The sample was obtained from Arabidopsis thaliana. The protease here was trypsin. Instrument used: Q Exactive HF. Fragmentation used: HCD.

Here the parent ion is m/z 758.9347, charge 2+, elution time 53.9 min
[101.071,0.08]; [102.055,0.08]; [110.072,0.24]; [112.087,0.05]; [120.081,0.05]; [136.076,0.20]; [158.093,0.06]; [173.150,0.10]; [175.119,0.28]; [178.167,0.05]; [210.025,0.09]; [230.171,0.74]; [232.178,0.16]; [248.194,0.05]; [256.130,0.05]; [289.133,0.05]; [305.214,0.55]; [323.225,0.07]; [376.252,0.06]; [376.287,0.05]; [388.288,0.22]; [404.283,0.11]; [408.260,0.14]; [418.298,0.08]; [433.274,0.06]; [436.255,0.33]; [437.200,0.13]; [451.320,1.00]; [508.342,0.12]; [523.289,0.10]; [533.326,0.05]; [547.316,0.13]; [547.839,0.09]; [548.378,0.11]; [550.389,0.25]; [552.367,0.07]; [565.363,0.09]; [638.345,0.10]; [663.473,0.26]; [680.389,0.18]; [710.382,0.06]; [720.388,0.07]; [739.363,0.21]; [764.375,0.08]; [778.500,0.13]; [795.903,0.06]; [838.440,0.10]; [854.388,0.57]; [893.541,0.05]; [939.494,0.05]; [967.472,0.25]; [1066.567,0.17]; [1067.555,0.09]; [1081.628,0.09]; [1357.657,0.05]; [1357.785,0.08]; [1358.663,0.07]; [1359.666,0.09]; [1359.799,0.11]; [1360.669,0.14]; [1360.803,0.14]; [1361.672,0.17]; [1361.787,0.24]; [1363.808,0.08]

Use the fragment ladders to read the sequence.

A neutral mass of 1515.855 Da follows from the precursor at m/z 758.9347 with charge 2+.

y-ion series, C-terminus onward, starting at 19.018 (water plus a proton):
y1 451.320: +432.302 = K(+304.21)
y2 550.389: +99.069 = V
y3 663.473: +113.084 = L/I
y4 778.500: +115.027 = D
From the final y ion to the whole peptide (MH+): 738.36 = an unread stretch

The b ladder begins at 1.007 (a proton) and is read from the N-terminus:
b1 436.255: +435.248 = M with the terminal +304.21
b2 523.289: +87.034 = S
b4 739.363: +216.074 = a gap (could be D + T, or E + S, in either order)
b5 854.388: +115.025 = D
b6 967.472: +113.084 = L/I
(MH+ - H2O) less the final b ion: 531.38 = a gap (could be K(+304.21) + V, in either order)

These singly charged ions give only part of the sequence: [TMTpro]-MS[gap 216.074]DLVK[TMTpro]. L stands for leucine or isoleucine, which have the same mass.

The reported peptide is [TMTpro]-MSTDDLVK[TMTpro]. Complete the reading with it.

TD weighs 216.075, for the gap of 216.074.
Whole peptide: calculated 1515.846 Da, measured 1515.855.

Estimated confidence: 0.99
What each peak is: [(305.21, "tag ion"), (408.26, "a1"), (436.26, "b1"), (451.32, "y1"), (523.29, "b2"), (550.39, "y2"), (663.47, "y3"), (739.36, "b4"), (778.50, "y4"), (854.39, "b5"), (967.47, "b6")]